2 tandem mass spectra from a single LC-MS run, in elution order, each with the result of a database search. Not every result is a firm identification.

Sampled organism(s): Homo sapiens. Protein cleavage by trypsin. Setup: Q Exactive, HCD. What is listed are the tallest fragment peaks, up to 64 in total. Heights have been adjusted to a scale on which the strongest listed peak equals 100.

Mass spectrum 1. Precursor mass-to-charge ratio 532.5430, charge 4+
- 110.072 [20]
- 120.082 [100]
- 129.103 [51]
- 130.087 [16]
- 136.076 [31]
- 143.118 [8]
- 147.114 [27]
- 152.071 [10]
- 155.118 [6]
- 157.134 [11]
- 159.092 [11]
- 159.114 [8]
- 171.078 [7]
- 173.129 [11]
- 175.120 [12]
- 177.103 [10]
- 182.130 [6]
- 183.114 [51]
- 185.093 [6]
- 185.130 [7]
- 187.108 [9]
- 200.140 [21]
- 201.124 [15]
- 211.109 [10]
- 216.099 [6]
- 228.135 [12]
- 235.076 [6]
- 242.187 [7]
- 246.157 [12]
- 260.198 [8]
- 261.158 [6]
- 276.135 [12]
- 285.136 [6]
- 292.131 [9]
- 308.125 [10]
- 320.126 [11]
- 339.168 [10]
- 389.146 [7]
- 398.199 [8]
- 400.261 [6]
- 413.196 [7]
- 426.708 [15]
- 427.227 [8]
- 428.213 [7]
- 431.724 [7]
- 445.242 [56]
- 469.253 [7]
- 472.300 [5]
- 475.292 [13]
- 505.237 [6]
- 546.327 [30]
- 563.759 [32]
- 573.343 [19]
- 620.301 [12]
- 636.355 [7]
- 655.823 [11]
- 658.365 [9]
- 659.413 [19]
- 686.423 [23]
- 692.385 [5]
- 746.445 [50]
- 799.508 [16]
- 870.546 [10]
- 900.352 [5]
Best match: unknown

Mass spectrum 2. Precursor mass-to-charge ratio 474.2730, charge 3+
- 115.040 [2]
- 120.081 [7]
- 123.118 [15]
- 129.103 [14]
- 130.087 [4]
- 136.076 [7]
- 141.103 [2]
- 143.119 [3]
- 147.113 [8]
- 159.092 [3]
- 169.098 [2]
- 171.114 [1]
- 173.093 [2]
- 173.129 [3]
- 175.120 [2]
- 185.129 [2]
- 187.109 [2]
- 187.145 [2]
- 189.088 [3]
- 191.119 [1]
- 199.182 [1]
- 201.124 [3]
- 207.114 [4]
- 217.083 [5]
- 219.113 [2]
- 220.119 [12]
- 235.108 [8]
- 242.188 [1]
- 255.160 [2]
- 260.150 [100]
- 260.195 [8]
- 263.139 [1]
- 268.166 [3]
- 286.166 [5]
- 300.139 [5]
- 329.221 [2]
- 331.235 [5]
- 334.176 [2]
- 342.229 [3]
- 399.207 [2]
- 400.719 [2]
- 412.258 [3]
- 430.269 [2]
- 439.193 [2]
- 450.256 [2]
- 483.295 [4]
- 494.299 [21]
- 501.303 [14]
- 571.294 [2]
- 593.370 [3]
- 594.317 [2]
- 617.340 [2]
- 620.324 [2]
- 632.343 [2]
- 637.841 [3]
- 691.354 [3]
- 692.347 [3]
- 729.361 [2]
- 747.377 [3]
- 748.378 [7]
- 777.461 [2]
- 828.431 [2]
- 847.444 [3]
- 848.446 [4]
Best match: KTVTAMD(-18.01)VVYALK
Confidence in the match: likely
Peak labels:
m/z 129.103: y1-H2O
m/z 130.087: y1-NH3
m/z 136.076: immonium Y
m/z 147.113: y1
m/z 242.188: y2-H2O
m/z 260.195: y2
m/z 329.221: b3
m/z 331.235: y3
m/z 334.176: int. VYA
m/z 412.258: b4-H2O
m/z 430.269: b4
m/z 483.295: b5-H2O
m/z 494.299: y4
m/z 501.303: b5
m/z 593.370: y5
m/z 632.343: b6
m/z 637.841: b12++
m/z 729.361: b7
m/z 828.431: b8